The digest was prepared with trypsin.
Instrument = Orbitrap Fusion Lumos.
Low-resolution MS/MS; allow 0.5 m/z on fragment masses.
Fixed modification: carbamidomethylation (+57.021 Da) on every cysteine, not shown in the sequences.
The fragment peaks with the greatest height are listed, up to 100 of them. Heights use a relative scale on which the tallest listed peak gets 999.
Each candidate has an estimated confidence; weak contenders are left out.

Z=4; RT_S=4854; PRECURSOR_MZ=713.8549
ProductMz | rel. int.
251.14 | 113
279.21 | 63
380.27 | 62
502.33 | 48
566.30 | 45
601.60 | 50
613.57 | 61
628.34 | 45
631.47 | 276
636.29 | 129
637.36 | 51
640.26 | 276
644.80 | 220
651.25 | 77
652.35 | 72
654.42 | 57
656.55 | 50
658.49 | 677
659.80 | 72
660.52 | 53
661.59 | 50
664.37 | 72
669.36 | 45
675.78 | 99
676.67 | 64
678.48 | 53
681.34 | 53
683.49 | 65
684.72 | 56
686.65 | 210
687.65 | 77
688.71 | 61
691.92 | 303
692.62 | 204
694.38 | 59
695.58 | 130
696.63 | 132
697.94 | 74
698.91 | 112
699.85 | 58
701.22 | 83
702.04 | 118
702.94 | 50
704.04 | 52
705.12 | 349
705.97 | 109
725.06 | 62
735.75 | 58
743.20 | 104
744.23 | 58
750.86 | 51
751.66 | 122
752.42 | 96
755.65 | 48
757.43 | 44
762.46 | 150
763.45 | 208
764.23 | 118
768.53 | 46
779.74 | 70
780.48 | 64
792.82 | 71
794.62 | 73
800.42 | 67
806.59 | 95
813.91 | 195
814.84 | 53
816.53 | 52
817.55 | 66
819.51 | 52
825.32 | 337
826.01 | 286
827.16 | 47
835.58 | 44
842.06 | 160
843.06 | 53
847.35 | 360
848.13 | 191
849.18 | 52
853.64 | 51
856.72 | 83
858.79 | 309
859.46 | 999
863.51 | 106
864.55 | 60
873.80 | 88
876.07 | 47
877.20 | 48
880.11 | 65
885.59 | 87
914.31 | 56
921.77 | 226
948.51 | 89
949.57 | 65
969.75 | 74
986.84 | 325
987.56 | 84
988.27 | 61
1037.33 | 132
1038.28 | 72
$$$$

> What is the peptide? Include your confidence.
DYTGEDVTPENFLAVLRGDEEAVKGK
How sure: almost certain, 99%

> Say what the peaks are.
251.14: a2, 279.21: b2, 380.27: b3, 502.33: y5, 566.30: b5, 631.47: y6, 658.49: y18+++, 681.34: b6, 686.65: y13++, 691.92: y19+++, 743.20: y14++, 825.32: y23+++, 858.79: y24+++, 873.80: y16++ or b16-H2O++, 986.84: y18++, 1037.33: y19++

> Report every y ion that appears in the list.
y5, y6, y13, y14, y18, y19, y23 and y24.

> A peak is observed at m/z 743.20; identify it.
The annotation at m/z 743.20 is y14++, which stands for the last 14 residues (LAVLRGDEEAVKGK), charge 2+.

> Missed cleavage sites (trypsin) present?
2, located after R17 and K24.

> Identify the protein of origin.
Legumain (Lgmn, Q9R0J8), residues 104 to 129.